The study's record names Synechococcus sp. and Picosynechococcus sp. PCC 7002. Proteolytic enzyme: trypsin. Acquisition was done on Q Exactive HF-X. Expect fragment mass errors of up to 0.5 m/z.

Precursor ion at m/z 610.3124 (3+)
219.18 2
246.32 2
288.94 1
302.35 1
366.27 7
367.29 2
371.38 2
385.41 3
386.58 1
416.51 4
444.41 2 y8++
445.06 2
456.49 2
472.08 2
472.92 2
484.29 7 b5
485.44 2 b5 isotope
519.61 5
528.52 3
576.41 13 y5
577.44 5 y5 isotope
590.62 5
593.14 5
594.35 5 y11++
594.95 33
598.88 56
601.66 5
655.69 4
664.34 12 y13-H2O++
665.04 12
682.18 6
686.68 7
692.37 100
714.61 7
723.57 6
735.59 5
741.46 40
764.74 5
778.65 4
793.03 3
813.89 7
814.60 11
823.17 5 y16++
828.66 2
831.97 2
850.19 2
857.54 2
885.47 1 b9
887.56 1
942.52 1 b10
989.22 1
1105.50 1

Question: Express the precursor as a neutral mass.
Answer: Using (m/z − 1.00728) × 3, the mass is 1827.915 Da.

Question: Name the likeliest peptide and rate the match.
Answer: IAAEVGTENGPTIC[Carbamidomethyl]GLAR
Conf.: very high

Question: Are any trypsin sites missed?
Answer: Count: 0.

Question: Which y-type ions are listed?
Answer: y5, y8, y11 and y16.

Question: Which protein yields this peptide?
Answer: 2-isopropylmalate synthase (leuA, B1XLQ9, Picosynechococcus sp.), residues 64 to 81.

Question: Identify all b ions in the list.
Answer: b5, b9 and b10.